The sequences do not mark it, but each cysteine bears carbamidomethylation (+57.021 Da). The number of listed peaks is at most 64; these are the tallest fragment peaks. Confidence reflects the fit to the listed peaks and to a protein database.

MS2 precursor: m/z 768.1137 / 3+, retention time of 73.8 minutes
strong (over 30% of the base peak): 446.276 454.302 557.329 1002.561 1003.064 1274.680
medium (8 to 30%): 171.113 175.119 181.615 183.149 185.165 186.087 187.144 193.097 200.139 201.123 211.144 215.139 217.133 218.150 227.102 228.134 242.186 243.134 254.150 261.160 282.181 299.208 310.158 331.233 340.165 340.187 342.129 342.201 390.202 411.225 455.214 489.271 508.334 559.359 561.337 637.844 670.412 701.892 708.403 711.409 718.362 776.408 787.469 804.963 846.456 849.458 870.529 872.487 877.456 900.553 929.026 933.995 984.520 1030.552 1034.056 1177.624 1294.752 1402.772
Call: GIKFLEVIKPFCSILPEIAK (0.99)
Formula: C110H180N24O27S; Mass error: +1.0 ppm; Explained intensity: 68%; Bond coverage: 14 of 19; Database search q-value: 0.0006; Organism: Drosophila melanogaster; Observed mass: 2301.319 Da; Order not fixed by the main ion series: G1-I2, E6-V7, S13-I14, P16-E17, A19-K20
What each peak is: y11+ 1274.68, y5+ 557.33, b4+ 446.28, y17++ iso1 1003.06, y17++ 1002.56, y6+ 670.41, y16++ 929.03, int(LEV) 342.20, y11++ 637.84, int(PE) 227.10, int(IK) 242.19, y12+ 1402.77, y2-NH3+ 201.12, int(LP-CO) 183.15, y9+ 1030.55, y2+ 218.15, y8+ 870.53, y15++ 872.49, y18+++ 711.41, y12++ 701.89, int(LP) 211.14, b8+ 900.55, int(FL) 261.16, int(PFCSIL) 718.36, int(FLE) 390.20, int(LPE) 340.19, b5+ 559.36, int(FLEV) 489.27, y2-H2O+ 200.14, b7+ 787.47, y10+ 1177.62, int(LE) 243.13, b3+ 299.21, int(PEIA) 411.23, y3+ 331.23, b2+ 171.11, int(LE-CO) 215.14, b3-NH3+ 282.18

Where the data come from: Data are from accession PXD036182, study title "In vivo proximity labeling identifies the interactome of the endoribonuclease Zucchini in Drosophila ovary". The sample was taken from Drosophila melanogaster. The sample: material: ovary; genotype: transgenic Zucchini-TurboID; treatment: bait: Zucchini-TurboID; extract: streptavidin-enriched biotinylated peptides. The sample was digested using trypsin. Instrument used: Orbitrap Eclipse. Fragmentation used: HCD.